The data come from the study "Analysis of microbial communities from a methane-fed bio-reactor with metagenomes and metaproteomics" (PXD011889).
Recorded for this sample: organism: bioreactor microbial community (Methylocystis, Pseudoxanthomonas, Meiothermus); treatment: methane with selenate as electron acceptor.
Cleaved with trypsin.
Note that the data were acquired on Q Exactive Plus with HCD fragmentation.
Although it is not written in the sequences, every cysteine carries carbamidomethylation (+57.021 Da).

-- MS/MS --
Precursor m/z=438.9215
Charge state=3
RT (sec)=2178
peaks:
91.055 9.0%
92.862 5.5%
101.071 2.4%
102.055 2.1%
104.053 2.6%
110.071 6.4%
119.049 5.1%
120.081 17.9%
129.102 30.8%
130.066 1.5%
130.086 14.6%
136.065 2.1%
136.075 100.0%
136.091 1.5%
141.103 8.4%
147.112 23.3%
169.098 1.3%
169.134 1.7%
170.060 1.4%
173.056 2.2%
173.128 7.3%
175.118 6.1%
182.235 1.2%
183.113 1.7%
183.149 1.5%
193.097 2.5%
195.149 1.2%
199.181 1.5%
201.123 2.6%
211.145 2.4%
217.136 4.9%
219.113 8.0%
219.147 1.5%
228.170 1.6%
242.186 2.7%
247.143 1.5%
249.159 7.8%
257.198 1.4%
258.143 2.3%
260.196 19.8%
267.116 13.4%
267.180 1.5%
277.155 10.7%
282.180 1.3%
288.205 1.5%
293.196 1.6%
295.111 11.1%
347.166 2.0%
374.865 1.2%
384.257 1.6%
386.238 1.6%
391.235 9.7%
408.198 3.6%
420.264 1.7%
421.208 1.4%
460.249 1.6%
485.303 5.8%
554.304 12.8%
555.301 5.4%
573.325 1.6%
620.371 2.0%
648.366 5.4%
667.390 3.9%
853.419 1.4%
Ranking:
- KVTVGYIYMLK	0.99
Modified residues: none
Calculated mass: 1313.7417 Da
Precursor mass error: +0.7 ppm
Cleavages seen: 7 of 10
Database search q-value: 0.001
Peak annotations: 136.075 is imm Y, 129.102 is y1-H2O, 147.112 is y1, 260.196 is y2, 130.086 is y1-NH3, 267.116 is int(YM-CO), 554.304 is y4, 295.111 is int(YM), 277.155 is int(YI), 391.235 is y3, 249.159 is int(YI-CO), 173.128 is int(VT-CO), 485.303 is b5, 648.366 is b6, 667.390 is y5, 242.186 is y2-H2O, 104.053 is imm M, 201.123 is int(VT), 211.145 is b2-NH3, 258.143 is int(TVG), 620.371 is a6, 183.113 is int(VT-H2O), 228.170 is b2, 421.208 is int(TVGY)